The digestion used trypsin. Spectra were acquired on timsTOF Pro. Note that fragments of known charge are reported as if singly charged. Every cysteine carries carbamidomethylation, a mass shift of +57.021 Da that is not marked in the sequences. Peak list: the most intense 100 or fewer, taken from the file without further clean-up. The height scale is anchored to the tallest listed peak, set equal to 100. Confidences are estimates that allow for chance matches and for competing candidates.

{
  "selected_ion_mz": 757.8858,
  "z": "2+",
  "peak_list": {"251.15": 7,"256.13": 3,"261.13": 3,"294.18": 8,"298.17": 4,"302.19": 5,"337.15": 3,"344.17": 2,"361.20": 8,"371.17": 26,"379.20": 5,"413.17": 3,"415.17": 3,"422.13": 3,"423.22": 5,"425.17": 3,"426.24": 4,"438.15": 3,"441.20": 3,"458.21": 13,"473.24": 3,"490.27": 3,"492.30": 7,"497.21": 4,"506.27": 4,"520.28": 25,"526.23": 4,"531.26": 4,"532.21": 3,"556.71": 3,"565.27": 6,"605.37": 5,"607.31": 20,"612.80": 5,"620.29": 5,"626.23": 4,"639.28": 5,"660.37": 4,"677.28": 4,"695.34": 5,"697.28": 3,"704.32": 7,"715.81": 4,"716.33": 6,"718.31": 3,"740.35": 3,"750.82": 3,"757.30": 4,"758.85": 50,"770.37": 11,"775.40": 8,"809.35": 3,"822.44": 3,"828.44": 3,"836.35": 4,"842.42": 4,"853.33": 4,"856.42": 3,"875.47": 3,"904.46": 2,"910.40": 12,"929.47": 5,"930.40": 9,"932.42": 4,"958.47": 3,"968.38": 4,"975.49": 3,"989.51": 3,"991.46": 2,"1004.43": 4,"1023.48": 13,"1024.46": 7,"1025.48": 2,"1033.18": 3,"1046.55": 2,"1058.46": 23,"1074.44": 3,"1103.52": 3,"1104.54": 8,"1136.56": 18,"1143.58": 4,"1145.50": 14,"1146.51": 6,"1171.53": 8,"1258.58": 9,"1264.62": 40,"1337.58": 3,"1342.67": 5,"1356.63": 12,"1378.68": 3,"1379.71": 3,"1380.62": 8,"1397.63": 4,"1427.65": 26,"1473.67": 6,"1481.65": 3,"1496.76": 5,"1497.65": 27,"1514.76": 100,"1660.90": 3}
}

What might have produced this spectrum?
HIQILTDEQFDR (confidence 0.99)

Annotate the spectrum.
1514.76: precursor, 1264.62: y10, 1136.56: y9, 1023.48: y8, 910.40: y7, 361.20: b3-H2O, 492.30: b4, 251.15: b2, 565.27: y4, 379.20: b3, 605.37: b5, 677.28: y5-NH3, 531.26: b9-NH3²⁺, 809.35: y6

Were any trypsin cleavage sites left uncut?
No, none.